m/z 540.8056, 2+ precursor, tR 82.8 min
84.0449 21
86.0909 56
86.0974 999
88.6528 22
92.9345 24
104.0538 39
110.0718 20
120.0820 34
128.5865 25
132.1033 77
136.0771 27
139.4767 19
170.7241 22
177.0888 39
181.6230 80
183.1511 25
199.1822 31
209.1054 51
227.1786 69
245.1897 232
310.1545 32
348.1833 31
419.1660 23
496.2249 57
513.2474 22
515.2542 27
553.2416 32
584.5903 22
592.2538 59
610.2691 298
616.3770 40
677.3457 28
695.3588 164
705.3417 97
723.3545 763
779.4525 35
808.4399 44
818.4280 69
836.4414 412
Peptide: AHTDAGGIILL (confidence 0.70); AHTDAGGLILL (confidence 0.25)
Leucine and isoleucine cannot be told apart here.
Ion assignments for the leading candidate: 86.0974 = imm L/I, 110.0718 = imm H, 132.1033 = y1, 209.1054 = b2, 227.1786 = y2-18, 245.1897 = y2, 310.1545 = b3, 496.2249 = b5, 553.2416 = b6, 592.2538 = b7-18, 610.2691 = b7, 695.3588 = a8, 705.3417 = b8-18, 723.3545 = b8, 808.4399 = a9, 818.4280 = b9-18, 836.4414 = b9

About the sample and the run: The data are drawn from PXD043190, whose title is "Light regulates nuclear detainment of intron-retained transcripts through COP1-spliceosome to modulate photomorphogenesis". Sample from Arabidopsis thaliana. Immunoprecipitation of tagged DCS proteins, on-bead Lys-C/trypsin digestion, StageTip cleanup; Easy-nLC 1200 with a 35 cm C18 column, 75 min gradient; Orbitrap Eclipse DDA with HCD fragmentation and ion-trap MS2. Sample details: genotype: DCS1 overexpression (YFP tag); treatment: immunoprecipitation bait DCS1 (YFP tag). Proteolysis was carried out with trypsin. Precursor fragmentation: HCD.